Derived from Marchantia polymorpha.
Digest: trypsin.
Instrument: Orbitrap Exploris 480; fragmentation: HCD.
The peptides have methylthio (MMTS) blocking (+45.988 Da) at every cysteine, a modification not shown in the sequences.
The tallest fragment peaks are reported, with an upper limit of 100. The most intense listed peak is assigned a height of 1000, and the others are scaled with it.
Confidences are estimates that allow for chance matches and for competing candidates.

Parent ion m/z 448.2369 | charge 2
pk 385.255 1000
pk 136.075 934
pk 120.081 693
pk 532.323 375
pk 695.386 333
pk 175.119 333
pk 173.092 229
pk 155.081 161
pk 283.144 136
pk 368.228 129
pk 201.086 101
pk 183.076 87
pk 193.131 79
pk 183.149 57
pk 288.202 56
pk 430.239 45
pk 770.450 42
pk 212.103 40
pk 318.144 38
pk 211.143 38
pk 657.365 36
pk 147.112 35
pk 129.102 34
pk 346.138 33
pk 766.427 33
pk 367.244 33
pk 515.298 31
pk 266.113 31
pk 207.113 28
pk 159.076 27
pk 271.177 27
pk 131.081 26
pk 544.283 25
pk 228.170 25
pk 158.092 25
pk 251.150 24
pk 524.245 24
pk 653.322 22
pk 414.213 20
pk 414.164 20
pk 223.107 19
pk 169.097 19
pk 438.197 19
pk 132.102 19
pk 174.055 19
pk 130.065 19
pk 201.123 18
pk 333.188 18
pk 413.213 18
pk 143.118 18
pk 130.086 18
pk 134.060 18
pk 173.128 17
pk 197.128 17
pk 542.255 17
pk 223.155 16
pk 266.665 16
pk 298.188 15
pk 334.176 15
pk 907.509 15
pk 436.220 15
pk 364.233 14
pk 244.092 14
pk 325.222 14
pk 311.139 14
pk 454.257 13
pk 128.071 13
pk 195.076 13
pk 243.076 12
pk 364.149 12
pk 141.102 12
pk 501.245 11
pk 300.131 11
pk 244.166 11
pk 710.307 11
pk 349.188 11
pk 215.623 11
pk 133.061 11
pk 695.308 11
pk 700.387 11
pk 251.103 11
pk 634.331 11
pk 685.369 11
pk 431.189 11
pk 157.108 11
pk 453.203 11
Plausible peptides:
1. EAYFPLR, probability 0.99
Chemical formula: C43H62N10O11 | Monoisotopic mass: 894.4600 Da | Backbone bonds with an ion: 6 of 6 | Precursor neutral mass: 894.459 Da | Residues whose order the peaks leave open: none
Explained peaks: 120.081 = immonium F | 136.075 = immonium Y | 157.108 = y1-H2O | 158.092 = y1-NH3 | 173.092 = a2 | 175.119 = y1 | 183.076 = b2-H2O | 183.149 = internal-PL-CO | 201.086 = b2 | 211.143 = internal-PL | 266.665 = y4^2+ | 271.177 = y2-NH3 | 283.144 = internal-YF-CO | 288.202 = y2 | 311.139 = internal-YF | 346.138 = b3-H2O | 364.149 = b3 | 367.244 = y3-H2O | 368.228 = y3-NH3 | 385.255 = y3 | 515.298 = y4-NH3 | 532.323 = y4 | 695.386 = y5 | 766.427 = y6